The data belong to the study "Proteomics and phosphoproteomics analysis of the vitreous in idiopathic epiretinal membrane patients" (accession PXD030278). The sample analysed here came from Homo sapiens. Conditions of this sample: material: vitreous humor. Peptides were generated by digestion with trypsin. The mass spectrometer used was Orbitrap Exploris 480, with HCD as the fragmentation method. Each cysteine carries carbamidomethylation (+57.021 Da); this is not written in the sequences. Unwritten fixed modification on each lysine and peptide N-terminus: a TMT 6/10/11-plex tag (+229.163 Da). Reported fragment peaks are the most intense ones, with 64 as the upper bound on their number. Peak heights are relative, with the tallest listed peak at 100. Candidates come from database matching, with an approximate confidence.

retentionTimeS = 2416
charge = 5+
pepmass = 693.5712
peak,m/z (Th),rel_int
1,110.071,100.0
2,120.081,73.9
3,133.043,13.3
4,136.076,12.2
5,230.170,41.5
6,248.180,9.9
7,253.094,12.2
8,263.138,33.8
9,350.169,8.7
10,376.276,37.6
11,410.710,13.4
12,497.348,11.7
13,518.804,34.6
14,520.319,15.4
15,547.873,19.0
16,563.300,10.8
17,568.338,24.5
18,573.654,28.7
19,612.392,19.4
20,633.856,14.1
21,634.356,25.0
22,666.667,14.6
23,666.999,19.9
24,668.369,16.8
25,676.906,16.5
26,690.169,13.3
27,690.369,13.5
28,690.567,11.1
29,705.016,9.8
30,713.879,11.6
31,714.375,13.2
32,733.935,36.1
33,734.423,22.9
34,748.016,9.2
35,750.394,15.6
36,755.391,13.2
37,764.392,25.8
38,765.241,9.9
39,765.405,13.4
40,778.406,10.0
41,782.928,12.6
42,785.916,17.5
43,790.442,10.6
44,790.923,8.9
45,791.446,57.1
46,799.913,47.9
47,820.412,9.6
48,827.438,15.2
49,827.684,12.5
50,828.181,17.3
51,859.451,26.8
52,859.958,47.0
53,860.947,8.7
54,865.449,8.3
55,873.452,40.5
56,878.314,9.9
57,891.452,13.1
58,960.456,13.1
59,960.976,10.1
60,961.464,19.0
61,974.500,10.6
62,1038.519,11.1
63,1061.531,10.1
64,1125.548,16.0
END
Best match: LVRP[+15.9949]E[-18.0106]VDVMCTAFHDNEETFLKK
Estimated probability: 90%
Modifications: oxidation on P4 and dehydration on E5
Explained intensity: 60%
Bonds covered: 14 of 22
From protein: Albumin (ALB, P02768)
Location: 139-161
Measured neutral mass: 3462.820 Da
Residues whose order the peaks leave open: L1-D7, F20-K22
Peak labels: 376.276 -> y1, 497.348 -> y4 2+, 547.873 -> y5 2+, 612.392 -> y6 2+, 676.906 -> y7 2+, 733.935 -> y8 2+, 791.446 -> y9 2+, 573.654 -> y10 3+, 518.804 -> b7 2+, 568.338 -> b8 2+, 633.856 -> b9 2+, 713.879 -> b10 2+, 764.392 -> b11 2+, 799.913 -> b12 2+, 873.452 -> b13 2+, 666.667 -> b15 3+, 782.928 -> y9-NH3 2+, 755.391 -> b11-H2O 2+, 790.923 -> b12-H2O 2+, 690.169 -> prec-NH3 5+, 253.094 -> internal HD, 110.071 -> immonium H, 120.081 -> immonium F, 133.043 -> immonium C(cam), 230.170 -> tag ion, 666.999 -> b15 3+ iso1, 690.369 -> prec-NH3 5+ iso1, 690.567 -> prec-NH3 5+ iso2, 714.375 -> b10 2+ iso1